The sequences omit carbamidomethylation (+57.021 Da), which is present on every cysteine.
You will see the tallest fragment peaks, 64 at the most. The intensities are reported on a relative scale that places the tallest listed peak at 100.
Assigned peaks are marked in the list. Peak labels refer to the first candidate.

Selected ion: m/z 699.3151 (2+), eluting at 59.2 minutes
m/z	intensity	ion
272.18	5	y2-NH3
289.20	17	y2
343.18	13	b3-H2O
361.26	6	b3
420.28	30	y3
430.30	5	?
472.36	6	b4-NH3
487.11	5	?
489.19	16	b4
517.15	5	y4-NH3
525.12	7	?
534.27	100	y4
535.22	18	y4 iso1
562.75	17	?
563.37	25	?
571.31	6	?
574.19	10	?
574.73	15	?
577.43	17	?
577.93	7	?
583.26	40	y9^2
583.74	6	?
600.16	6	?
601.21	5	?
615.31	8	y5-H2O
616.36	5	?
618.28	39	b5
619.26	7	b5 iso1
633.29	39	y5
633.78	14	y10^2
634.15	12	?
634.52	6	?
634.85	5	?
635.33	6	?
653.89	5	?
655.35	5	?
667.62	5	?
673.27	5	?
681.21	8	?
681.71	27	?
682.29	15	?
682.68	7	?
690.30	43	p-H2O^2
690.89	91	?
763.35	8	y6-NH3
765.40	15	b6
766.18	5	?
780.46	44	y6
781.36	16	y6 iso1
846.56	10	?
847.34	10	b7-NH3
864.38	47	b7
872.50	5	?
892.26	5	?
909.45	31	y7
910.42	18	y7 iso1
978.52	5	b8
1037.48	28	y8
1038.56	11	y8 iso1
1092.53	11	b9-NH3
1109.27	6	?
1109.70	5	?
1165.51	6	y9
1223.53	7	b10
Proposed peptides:
* MTQQEFVNMNR, 0.99
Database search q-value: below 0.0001
Protein match: SEC7 domain-containing protein (AB1Y20_019404, A0AB34JSI1)
Order taken from the database: none

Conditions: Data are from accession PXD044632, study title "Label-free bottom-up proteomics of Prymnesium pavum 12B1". The sample under study is from Prymnesium parvum. Recorded for this sample: strain: 12B1; material: lyophilized cell pellet; extract: tryptic peptides (urea/SDS lysate). Proteins were digested with trypsin. Fragmentation by CID; spectra measured on Orbitrap Fusion. The fragment scans are low resolution (about ±0.5 m/z).